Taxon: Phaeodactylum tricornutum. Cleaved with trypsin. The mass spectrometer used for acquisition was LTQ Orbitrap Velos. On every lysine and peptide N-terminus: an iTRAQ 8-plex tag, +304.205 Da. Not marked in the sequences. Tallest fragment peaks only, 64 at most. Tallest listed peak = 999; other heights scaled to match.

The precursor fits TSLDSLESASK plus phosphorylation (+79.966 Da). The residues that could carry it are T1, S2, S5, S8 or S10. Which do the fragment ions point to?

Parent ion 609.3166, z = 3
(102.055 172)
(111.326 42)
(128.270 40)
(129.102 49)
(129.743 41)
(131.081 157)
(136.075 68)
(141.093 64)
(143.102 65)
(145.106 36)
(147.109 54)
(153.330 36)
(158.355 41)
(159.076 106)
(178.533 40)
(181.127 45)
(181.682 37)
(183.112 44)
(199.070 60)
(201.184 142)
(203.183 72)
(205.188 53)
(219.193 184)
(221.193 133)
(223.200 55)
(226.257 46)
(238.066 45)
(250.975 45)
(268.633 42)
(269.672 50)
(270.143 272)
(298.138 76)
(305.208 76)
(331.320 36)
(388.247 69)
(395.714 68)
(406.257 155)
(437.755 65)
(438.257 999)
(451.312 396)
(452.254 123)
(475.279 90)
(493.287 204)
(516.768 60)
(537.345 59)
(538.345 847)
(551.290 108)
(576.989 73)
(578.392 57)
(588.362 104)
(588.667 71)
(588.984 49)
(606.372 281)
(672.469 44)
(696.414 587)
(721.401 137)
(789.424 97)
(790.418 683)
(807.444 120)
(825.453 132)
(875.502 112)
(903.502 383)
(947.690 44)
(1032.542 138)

The modification lies on S5, hence TSLDS[+79.9663]LESASK. Placement on S5 fits b(2) at 493.287, b(3) at 606.372 and b(4) at 721.401; placement on S2 does not. y(4) at 696.414 and y(5) at 825.453 can be explained by S5 but not by S8. Evidence: b(1) at 406.257, b(2) at 493.287 and b(3) at 606.372. Fits S5. Does not fit T1.

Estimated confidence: confident
Ions assigned:
- 451.312: y(1)
- 538.345: y(2)
- 269.672: y(2)++
- 696.414: y(4)
- 825.453: y(5)
- 406.257: b(1)
- 493.287: b(2)
- 606.372: b(3)
- 721.401: b(4)
- 807.444: y(5)-H2O
- 475.279: b(2)-H2O
- 588.362: b(3)-H2O
- 790.418: b(5)-H3PO4
- 903.502: b(6)-H3PO4
- 1032.542: b(7)-H3PO4
- 131.081: int. SA-CO
- 159.076: int. SA
- 102.055: immonium E
- 305.208: intact tag